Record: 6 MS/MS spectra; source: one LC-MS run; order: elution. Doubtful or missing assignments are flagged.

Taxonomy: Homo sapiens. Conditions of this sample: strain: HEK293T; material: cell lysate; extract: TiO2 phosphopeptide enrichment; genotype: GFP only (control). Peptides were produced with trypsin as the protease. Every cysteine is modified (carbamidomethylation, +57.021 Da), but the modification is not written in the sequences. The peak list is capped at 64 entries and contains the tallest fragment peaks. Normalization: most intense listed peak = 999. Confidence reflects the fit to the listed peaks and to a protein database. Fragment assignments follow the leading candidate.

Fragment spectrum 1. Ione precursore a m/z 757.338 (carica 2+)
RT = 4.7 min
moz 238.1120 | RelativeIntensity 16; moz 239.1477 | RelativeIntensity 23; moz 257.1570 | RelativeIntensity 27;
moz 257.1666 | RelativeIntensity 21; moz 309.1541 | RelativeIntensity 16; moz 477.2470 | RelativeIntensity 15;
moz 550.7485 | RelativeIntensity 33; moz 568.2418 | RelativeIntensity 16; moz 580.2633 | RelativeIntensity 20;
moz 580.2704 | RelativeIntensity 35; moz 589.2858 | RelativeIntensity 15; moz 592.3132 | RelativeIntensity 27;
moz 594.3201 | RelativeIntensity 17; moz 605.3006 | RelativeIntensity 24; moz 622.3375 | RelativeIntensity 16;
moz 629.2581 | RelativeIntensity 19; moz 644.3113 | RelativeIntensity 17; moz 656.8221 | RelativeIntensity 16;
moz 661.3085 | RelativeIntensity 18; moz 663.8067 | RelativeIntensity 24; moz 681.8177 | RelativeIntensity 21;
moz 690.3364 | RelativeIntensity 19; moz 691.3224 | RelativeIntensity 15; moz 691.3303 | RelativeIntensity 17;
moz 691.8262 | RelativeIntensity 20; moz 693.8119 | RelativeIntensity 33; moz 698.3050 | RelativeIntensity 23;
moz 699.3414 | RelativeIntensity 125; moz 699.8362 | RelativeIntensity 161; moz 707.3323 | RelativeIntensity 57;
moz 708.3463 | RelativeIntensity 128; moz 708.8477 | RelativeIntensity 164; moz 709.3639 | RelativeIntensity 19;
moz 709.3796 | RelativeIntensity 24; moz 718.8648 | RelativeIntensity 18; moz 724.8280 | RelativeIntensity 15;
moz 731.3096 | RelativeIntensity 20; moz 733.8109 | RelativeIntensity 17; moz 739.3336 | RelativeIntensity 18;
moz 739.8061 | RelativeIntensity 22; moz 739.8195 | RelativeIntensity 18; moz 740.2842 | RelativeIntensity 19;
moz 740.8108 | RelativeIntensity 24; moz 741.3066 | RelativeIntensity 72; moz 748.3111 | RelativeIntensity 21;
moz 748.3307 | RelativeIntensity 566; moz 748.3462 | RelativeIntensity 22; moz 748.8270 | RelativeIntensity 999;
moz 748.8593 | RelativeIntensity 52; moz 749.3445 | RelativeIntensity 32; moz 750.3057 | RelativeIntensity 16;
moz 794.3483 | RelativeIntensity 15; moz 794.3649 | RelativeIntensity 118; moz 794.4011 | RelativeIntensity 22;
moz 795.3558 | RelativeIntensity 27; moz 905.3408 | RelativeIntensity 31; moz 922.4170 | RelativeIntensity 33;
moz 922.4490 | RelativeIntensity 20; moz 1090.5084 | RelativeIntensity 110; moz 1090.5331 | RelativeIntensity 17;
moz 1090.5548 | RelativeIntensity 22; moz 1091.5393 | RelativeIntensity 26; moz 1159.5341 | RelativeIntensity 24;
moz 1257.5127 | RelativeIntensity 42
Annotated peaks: 592.3132: y5; 707.3323: y6; 794.3649: y7; 922.4170: y8; 1090.5084: y10; 1257.5127: y11; 629.2581: y11^2; 257.1570: b2; 1159.5341: y11-H3PO4; 580.2704: y11-H3PO4^2; 644.3113: y12-H3PO4^2; 239.1477: b2-H2O; 622.3375: b6-H3PO4; 709.3639: b7-H3PO4; 905.3408: b8-NH3; 708.3463: prec-H3PO4^2; 748.3307: prec-H2O^2; 748.8270: prec-NH3^2; 708.8477: prec-H3PO4^2+i
Match: QKS[+79.9663]PAQSDSTTQR
Est. probability: 0.99
Elemental formula: C56H97N20O27P | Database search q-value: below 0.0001 | Taxon: Homo sapiens | Observed mass: 1512.661 Da

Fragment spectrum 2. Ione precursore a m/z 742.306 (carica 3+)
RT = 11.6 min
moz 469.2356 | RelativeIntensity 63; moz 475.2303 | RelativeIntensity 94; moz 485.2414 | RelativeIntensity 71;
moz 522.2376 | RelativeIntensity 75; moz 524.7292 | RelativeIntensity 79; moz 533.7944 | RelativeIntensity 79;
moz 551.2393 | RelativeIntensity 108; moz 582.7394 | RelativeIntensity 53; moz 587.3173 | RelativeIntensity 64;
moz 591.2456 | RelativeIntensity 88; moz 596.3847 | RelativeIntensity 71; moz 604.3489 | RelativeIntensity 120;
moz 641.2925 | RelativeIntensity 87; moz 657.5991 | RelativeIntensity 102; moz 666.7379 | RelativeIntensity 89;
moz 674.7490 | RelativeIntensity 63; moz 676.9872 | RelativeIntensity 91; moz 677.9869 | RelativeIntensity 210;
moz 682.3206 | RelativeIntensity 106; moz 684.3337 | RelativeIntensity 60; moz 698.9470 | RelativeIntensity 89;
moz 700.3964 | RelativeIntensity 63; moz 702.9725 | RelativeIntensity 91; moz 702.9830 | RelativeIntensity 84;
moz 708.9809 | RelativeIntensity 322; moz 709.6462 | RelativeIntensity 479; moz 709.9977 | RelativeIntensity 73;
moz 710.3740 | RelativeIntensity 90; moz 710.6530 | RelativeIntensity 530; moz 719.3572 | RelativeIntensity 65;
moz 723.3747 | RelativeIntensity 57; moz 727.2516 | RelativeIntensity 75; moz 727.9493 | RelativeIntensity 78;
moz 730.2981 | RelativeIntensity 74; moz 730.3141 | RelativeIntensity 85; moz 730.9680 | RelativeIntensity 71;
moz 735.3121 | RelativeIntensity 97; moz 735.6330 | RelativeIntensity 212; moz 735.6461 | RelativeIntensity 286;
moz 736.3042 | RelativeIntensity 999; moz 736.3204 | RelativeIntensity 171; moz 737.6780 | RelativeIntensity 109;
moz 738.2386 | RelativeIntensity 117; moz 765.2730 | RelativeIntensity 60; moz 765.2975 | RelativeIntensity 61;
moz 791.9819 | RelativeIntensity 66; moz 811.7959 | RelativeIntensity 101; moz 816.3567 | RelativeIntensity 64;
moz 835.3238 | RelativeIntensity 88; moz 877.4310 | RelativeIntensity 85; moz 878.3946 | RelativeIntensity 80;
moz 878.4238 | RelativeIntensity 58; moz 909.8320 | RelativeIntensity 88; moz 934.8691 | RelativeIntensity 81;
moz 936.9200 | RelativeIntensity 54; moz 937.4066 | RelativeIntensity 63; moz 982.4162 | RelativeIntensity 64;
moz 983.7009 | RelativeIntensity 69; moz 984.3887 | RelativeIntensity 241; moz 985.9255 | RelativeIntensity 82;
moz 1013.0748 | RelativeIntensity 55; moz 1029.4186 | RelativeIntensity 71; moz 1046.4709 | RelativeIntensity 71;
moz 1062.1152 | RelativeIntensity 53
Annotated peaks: 719.3572: y6; 877.4310: y8; 835.3238: y15^2; 984.3887: y18^2; 469.2356: b4; 591.2456: b11^2; 674.7490: b12^2; 524.7292: b10-H2O^2; 582.7394: b11-NH3^2; 909.8320: b17-H2O^2; 709.6462: prec-H3PO4^3; 736.3042: prec-H2O^3
Match: EKPNSGGTKS[+79.9663]DS[+79.9663]ASDSQEIK
Est. probability: 0.25
Other candidates: EKPNSGGT[+79.9663]KS[+79.9663]DSASDSQEIK - 0.20; EKPNSGGT[+79.9663]KSDS[+79.9663]ASDSQEIK - 0.15; EKPNS[+79.9663]GGTKS[+79.9663]DSASDSQEIK - 0.05
These differ only in where the modification sits.
Observed mass: 2223.896 Da

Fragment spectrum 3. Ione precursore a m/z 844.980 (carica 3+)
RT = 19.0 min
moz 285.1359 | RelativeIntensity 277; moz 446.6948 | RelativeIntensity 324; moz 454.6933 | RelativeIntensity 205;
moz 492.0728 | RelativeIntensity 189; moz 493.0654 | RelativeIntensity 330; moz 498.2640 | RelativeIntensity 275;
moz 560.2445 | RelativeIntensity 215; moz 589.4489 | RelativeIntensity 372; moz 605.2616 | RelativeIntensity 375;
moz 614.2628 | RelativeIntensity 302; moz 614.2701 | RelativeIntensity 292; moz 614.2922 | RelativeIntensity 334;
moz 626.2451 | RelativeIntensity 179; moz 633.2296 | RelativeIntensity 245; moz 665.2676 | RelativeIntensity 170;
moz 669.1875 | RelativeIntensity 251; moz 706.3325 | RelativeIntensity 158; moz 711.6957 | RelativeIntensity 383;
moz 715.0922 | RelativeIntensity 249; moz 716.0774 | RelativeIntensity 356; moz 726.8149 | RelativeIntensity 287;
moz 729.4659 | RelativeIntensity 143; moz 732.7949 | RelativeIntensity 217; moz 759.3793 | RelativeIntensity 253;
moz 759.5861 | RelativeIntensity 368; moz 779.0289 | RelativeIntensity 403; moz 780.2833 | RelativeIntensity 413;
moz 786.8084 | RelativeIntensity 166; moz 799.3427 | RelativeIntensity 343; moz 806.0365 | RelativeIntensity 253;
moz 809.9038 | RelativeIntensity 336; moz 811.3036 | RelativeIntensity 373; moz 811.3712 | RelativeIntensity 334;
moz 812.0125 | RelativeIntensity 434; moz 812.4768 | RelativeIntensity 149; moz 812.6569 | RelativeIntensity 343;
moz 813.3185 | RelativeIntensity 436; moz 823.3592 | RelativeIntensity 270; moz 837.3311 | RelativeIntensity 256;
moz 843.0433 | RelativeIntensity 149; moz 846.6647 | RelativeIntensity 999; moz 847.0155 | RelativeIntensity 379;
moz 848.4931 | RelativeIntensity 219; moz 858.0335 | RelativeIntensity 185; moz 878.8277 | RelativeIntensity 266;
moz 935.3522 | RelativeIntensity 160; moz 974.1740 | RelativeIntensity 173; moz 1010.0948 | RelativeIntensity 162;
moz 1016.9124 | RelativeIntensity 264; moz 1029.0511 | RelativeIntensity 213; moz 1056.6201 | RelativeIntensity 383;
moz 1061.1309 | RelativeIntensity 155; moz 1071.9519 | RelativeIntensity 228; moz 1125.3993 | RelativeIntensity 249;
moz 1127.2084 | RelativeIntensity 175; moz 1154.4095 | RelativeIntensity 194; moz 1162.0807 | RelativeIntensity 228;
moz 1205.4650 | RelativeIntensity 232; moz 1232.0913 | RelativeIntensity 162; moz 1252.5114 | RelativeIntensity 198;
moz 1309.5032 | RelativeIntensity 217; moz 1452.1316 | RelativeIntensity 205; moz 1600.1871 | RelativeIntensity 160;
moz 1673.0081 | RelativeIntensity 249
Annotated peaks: 498.2640: y4; 665.2676: y5; 780.2833: y6; 285.1359: b2; 706.3325: b5; 446.6948: b7^2; 626.2451: b10^2
Match: HFFHHADEDDEEEDDS[+79.9663]PPER
Est. probability: 0.90
Elemental formula: C103H138N29O45P | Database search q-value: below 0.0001 | Taxon: Homo sapiens | Observed mass: 2531.918 Da

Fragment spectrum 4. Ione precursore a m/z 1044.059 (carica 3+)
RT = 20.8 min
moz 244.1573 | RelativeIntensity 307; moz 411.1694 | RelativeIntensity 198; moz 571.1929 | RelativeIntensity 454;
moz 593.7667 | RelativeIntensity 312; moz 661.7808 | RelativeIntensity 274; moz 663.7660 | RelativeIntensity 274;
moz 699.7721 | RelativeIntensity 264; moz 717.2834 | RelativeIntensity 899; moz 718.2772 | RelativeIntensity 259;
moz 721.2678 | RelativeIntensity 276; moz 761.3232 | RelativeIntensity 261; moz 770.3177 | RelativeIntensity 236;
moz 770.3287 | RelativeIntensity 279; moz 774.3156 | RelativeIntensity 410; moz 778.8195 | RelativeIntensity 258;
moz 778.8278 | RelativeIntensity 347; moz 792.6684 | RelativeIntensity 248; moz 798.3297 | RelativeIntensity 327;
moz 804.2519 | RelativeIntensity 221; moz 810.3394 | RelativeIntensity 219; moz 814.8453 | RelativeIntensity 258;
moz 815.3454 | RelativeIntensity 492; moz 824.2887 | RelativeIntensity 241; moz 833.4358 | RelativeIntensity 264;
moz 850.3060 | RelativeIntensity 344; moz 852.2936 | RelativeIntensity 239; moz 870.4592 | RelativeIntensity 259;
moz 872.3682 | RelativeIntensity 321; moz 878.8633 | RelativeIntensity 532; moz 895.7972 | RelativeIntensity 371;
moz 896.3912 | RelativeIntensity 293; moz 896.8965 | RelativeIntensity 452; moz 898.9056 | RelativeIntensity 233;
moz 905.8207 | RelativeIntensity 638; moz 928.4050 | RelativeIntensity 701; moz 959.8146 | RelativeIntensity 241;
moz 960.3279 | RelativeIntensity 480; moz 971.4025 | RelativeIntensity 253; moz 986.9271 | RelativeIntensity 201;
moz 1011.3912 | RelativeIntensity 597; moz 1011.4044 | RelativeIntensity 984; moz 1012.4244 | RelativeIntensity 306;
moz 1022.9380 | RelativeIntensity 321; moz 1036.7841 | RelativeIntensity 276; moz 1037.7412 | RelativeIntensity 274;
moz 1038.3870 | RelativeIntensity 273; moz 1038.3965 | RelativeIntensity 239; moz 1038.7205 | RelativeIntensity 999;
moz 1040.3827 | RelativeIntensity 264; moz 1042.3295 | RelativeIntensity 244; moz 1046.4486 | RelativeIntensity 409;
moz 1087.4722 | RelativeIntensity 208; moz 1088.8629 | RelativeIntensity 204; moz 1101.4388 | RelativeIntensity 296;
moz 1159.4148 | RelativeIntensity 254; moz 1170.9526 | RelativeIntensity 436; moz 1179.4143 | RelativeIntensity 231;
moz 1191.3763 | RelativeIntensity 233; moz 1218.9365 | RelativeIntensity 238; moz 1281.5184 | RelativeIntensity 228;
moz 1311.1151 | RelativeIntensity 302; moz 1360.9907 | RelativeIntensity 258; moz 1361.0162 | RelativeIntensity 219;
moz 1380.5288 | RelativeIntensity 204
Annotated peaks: 411.1694: y3; 571.1929: y4; 852.2936: y14^2; 895.7972: y15^2; 959.8146: y17^2; 1218.9365: y22^2; 778.8278: b16^2; 928.4050: b19^2; 1360.9907: y25-NH3^2; 661.7808: b14-H2O^2; 770.3177: b16-NH3^2; 1011.3912: prec-H3PO4^3; 1038.3870: prec-NH3^3
Match: ASHPTAESSSEQGASEADIDS[+79.9663]DSGYCS[+79.9663]PK
Est. probability: 0.35
Other candidates: ASHPTAESSSEQGASEADIDSDS[+79.9663]GYCS[+79.9663]PK - 0.30; ASHPTAESSSEQGASEADIDSDSGY[+79.9663]CS[+79.9663]PK - 0.15
These differ only in where the modification sits.
Observed mass: 3129.155 Da

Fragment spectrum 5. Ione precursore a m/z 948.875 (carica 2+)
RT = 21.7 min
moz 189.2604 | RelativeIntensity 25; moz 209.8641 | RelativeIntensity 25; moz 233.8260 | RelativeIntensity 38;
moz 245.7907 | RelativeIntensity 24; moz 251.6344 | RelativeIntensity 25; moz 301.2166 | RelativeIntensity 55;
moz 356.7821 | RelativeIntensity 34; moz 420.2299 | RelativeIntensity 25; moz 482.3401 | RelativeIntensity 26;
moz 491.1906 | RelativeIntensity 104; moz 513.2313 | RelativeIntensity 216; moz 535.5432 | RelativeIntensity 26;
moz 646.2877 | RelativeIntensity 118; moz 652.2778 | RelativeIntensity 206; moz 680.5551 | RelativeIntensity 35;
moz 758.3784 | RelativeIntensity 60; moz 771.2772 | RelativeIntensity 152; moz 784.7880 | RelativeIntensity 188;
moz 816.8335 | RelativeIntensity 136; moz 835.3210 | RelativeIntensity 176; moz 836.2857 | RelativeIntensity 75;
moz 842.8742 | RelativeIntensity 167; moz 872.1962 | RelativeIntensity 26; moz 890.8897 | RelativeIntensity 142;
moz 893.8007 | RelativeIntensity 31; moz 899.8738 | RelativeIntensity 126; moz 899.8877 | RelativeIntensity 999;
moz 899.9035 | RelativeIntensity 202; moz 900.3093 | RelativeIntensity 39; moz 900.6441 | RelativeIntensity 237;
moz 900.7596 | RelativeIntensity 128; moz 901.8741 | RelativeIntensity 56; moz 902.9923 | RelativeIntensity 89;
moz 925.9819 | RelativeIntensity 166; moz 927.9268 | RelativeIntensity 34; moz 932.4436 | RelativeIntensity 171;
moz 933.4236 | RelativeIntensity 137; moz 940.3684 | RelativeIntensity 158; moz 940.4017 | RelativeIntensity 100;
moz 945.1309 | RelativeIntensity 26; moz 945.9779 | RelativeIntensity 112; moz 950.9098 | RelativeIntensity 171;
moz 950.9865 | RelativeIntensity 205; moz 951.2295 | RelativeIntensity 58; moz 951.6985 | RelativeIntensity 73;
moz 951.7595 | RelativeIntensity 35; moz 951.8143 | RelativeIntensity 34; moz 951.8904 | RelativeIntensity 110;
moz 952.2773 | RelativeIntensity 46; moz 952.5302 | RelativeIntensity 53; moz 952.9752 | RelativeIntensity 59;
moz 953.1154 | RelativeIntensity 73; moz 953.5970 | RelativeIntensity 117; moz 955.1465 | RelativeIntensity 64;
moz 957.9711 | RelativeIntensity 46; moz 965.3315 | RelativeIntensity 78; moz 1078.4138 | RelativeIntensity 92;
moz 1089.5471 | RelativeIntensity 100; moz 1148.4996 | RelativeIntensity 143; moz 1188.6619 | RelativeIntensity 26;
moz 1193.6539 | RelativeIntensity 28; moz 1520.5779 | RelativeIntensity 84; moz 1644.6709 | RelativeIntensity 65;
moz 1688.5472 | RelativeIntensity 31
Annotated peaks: 932.4436: y8; 1148.4996: y10; 836.2857: b7; 965.3315: b8; 1520.5779: b13; 491.1906: y4-NH3; 646.2877: b12-H3PO4^2; 899.8877: prec-H3PO4^2; 940.3684: prec-NH3^2
Match: DLTHS[+79.9663]DSESSLHMSDR
Est. probability: 0.70
Other candidates: DLT[+79.9663]HSDSESSLHMSDR - 0.20
These differ only in where the modification sits.
Taxon: Homo sapiens | Observed mass: 1895.735 Da

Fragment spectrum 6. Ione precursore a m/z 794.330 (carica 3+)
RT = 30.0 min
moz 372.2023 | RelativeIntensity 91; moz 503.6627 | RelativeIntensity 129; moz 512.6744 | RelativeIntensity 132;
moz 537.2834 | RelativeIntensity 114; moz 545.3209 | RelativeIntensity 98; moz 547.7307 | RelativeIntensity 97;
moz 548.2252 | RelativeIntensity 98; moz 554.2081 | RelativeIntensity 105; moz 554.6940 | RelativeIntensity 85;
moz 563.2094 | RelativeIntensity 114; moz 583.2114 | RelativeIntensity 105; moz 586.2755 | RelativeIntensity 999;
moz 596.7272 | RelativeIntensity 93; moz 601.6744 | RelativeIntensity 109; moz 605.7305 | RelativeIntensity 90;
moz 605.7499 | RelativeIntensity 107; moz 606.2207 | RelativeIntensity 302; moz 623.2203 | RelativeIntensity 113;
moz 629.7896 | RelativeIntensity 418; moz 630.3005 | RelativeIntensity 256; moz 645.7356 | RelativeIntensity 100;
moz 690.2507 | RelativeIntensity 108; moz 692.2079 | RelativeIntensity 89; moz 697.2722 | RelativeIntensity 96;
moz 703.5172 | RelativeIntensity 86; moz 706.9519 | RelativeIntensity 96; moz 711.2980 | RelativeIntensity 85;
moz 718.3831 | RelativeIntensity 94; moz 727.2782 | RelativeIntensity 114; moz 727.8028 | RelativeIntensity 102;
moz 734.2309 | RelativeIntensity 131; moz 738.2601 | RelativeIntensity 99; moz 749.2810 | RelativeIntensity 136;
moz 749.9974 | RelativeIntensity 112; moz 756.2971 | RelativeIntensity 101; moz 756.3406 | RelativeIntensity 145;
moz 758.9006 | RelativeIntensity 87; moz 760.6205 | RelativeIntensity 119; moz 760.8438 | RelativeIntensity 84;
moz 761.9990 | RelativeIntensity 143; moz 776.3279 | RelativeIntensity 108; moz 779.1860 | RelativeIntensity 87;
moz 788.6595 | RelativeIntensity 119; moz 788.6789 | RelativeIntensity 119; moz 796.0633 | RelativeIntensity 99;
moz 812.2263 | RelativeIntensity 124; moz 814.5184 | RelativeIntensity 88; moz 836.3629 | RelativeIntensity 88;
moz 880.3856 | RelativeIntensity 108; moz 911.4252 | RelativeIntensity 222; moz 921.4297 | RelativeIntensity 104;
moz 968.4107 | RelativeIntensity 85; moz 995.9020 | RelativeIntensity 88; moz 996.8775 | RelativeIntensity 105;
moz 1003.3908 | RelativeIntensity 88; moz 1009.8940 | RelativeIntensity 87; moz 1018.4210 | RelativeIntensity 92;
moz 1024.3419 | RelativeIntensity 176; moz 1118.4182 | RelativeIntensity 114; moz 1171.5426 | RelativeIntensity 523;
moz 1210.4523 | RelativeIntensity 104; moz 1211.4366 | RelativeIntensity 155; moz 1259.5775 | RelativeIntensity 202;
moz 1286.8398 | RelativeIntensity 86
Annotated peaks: 911.4252: y8; 1171.5426: y10; 586.2755: y10^2; 629.7896: y11^2; 623.2203: b5; 1024.3419: b9; 512.6744: b9^2; 1210.4523: b11; 605.7305: b11^2; 537.2834: y10-H3PO4^2; 503.6627: b9-H2O^2; 645.7356: b12-NH3^2; 968.4107: b18-H3PO4^2; 788.6595: prec-NH3^3
Match: RSS[+79.9663]PDDGNDVSPYSLS[+79.9663]PVSNK
Est. probability: 0.65
Other candidates: RS[+79.9663]SPDDGNDVSPYSLS[+79.9663]PVSNK - 0.15
These differ only in where the modification sits.
Observed mass: 2379.968 Da